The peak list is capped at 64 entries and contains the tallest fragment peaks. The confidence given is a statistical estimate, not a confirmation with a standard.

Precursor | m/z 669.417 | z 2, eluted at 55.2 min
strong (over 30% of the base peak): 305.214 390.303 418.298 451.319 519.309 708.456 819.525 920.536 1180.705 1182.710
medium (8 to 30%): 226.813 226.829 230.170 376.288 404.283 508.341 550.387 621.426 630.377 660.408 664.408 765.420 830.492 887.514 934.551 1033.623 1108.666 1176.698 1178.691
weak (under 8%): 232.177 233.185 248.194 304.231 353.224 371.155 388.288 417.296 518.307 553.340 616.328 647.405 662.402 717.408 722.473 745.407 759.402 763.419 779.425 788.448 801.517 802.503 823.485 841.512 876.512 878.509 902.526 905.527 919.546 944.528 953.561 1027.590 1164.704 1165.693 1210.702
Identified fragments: 451.319 (y1), 508.341 (y2), 621.426 (y3), 722.473 (y4), 819.525 (y5), 934.551 (y6), 404.283 (b1), 519.309 (b2), 717.408 (b4), 830.492 (b5), 887.514 (b6), 353.224 (y4-NH3 2+), 801.517 (y5-H2O), 802.503 (y5-NH3), 376.288 (a1), 660.408 (parent-H2O 2+), 305.214 (intact tag)
Proposed sequence: [TMTpro]-VDPTLGK[TMTpro] - 99%
Modified residues: a TMTpro tag on the N-terminus and a TMTpro tag on K7 | Calculated mass: 1336.8211 Da | Matched intensity: 37% | Bonds covered: 6 of 6

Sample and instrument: The protein sample was treated with trypsin for digestion. Acquisition instrument: Orbitrap Fusion Lumos.